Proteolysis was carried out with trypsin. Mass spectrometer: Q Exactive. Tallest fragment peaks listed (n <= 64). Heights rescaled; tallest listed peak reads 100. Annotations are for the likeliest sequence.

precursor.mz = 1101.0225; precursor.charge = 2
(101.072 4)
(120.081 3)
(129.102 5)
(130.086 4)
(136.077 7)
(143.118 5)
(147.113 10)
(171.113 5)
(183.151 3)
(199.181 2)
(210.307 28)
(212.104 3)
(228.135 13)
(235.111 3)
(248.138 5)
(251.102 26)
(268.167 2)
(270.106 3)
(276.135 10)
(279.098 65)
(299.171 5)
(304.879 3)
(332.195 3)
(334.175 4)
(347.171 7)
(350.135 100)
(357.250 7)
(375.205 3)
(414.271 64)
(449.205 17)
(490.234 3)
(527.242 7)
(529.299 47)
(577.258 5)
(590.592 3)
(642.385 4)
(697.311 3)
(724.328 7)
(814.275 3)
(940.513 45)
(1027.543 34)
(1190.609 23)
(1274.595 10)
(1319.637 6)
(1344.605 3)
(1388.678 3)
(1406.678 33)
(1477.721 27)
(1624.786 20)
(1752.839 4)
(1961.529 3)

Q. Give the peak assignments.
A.
| m/z | ion |
|---|---|
| 147.113 | y1 |
| 357.250 | y3 |
| 414.271 | y4 |
| 529.299 | y5 |
| 642.385 | y6 |
| 940.513 | y9 |
| 1027.543 | y10 |
| 1190.609 | y11 |
| 1319.637 | y12 |
| 1406.678 | y13 |
| 1477.721 | y14 |
| 1624.786 | y15 |
| 1752.839 | y16 |
| 279.098 | b2 |
| 350.135 | b3 |
| 449.205 | b4 |
| 577.258 | b5 |
| 724.328 | b6 |
| 129.102 | y1-H2O |
| 130.086 | y1-NH3 |
| 1388.678 | y13-H2O |
| 251.102 | a2 |
| 143.118 | int(AV-CO) |
| 171.113 | int(AV) |
| 212.104 | int(PN) |
| 228.135 | int(VQ) |
| 248.138 | int(QF-CO) |
| 268.167 | int(GPI) |
| 270.106 | int(N[Deamidated]GP) |
| 276.135 | int(QF) |
| 299.171 | int(AVQ) |
| 334.175 | int(YAV) |
| 347.171 | int(QFA) |
| 375.205 | int(VQF) |
| 101.072 | Imm-Q |
| 120.081 | Imm-F |
| 136.077 | Imm-Y |

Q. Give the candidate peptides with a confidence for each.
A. DYAVQFASEYSPNSLN[Deamidated]GPIK
Estimated confidence: near certain

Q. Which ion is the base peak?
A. The signal at m/z 350.135 corresponds to b3, namely the first 3 residues (DYA), charge 1+.

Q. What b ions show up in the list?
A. b2, b3, b4, b5 and b6.

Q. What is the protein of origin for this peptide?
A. Putative acyl-CoA dehydrogenase YdbM (ydbM, P96608), residues 255 to 274.

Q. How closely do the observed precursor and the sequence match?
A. The theoretical m/z is 1101.0235, which gives an error of -0.9 ppm.